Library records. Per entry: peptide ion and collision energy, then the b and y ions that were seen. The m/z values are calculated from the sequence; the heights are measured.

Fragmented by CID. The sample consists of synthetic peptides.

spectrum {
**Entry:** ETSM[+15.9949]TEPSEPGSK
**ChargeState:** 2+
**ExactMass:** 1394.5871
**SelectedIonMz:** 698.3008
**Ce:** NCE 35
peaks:
234.145 2% = y2+
291.166 3% = y3+
318.130 1% = b3+
388.219 100% = y4+
465.165 4% = b4+
466.222 1% = y9++
517.262 5% = y5+
539.740 2% = y10++
566.213 3% = b5+
583.256 9% = y11++
604.294 4% = y6+
633.780 5% = y12++
701.346 18% = y7+
830.389 18% = y8+
879.340 1% = b8+
931.437 17% = y9+
1008.383 23% = b9+
1078.472 2% = y10+
1165.504 3% = y11+
1249.489 1% = b12+
}

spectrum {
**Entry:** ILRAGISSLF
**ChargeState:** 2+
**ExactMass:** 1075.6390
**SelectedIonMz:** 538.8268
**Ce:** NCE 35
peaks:
166.086 10% = y1+
227.175 8% = b2+
279.170 12% = y2+
356.229 2% = b7++
366.202 3% = y3+
383.277 14% = b3+
399.745 25% = b8++
425.743 3% = y8++
453.234 14% = y4+
454.314 6% = b4+
456.287 100% = b9++
482.285 3% = y9++
511.335 9% = b5+
566.318 2% = y5+
624.419 42% = b6+
694.377 10% = y7+
711.451 18% = b7+
798.483 58% = b8+
850.478 34% = y8+
911.567 60% = b9+
963.562 2% = y9+
}

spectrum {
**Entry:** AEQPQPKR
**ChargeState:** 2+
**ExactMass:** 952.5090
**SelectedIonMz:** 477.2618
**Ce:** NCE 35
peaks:
175.119 5% = y1+
201.087 14% = b2+
303.214 1% = y2+
313.193 2% = y5++
329.146 12% = b3+
377.222 9% = y6++
400.267 24% = y3+
441.743 4% = y7++
528.325 4% = y4+
554.257 3% = b5+
625.378 100% = y5+
753.437 7% = y6+
779.405 2% = b7+
}

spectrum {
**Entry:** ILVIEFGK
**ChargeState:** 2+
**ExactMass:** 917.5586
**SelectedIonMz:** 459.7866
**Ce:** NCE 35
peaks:
227.175 37% = b2+
326.244 9% = b3+
346.703 2% = y6++
351.203 2% = y3+
439.328 2% = b4+
480.245 6% = y4+
568.370 1% = b5+
593.329 22% = y5+
692.398 100% = y6+
805.482 5% = y7+
}

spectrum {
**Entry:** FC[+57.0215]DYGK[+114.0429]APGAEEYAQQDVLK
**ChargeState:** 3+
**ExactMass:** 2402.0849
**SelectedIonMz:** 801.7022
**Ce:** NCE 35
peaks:
260.197 3% = y2+
308.106 8% = b2+
359.265 4% = y3+
365.708 2% = y6++
423.133 11% = b3+
443.182 2% = b6++
474.292 12% = y4+
482.759 4% = y8++
527.227 3% = b8++
547.280 2% = y9++
555.737 4% = b9++
586.197 9% = b4+
591.256 6% = b10++
602.351 15% = y5+
611.801 3% = y10++
643.218 3% = b5+
647.320 7% = y11++
655.777 10% = b11++
720.298 13% = b12++
724.357 100% = y13++
730.409 21% = y6+
759.875 53% = y14++
837.349 3% = b14++
880.944 7% = y15++
885.356 26% = b6+
901.378 9% = b15++
909.455 32% = y16++
956.393 49% = b7+
964.510 22% = y8+
965.407 18% = b16++
990.987 8% = y17++
1022.921 4% = b17++
1048.500 60% = y18++
1072.455 8% = b18++
1093.552 12% = y9+
1110.467 2% = b9+
1128.997 10% = b19++
1181.504 3% = b10+
1222.595 8% = y10+
1293.632 2% = y11+
1310.547 2% = b11+
1350.654 1% = y12+
1439.590 1% = b12+
1447.706 5% = y13+
}

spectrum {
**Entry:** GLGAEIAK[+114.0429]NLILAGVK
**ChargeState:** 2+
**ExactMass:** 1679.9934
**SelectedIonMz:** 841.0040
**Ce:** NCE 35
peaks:
246.181 3% = y2+
299.171 4% = b4+
303.203 26% = y3+
374.240 53% = y4+
414.271 2% = y8++
428.214 13% = b5+
484.762 5% = b9++
487.324 69% = y5+
535.340 4% = y9++
541.298 16% = b6+
570.859 7% = y10++
597.846 10% = b11++
600.408 29% = y6+
612.335 16% = b7+
627.401 17% = y11++
654.388 10% = b12++
689.906 5% = b13++
691.922 18% = y12++
713.492 26% = y7+
718.417 15% = b14++
727.440 22% = y13++
755.951 57% = y14++
767.951 10% = b15++
812.493 74% = y15++
827.535 64% = y8+
854.473 16% = b8+
968.516 9% = b9+
1069.673 77% = y9+
1081.600 21% = b10+
1140.710 100% = y10+
1194.684 43% = b11+
1253.794 51% = y11+
1307.768 25% = b12+
1378.805 31% = b13+
1382.837 11% = y12+
1435.827 6% = b14+
1510.895 2% = y14+
1534.895 12% = b15+
}

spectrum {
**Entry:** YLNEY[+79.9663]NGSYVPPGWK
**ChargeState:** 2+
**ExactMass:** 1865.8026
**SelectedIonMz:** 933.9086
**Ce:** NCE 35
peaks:
390.214 1% = y3+
391.198 2% = b3+
487.266 4% = y4+
520.240 1% = b4+
552.777 2% = y10++
584.319 100% = y5+
674.292 1% = y11++
683.388 9% = y6+
763.270 4% = b5+
795.835 7% = y13++
846.451 3% = y7+
852.377 3% = y14++
877.313 5% = b6+
990.504 5% = y9+
1021.366 1% = b8+
1104.547 5% = y10+
1184.430 5% = b9+
1283.498 50% = b10+
1347.577 4% = y11+
1380.551 2% = b11+
1476.620 1% = y12+
1477.604 2% = b12+
}

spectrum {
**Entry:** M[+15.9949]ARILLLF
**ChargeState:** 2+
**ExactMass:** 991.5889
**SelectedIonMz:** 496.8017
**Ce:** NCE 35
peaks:
166.086 20% = y1+
279.170 23% = y2+
357.720 16% = b6++
375.181 1% = b3+
392.254 5% = y3+
414.262 100% = b7++
423.284 3% = y7++
488.265 14% = b4+
601.349 10% = b5+
714.433 54% = b6+
827.517 57% = b7+
}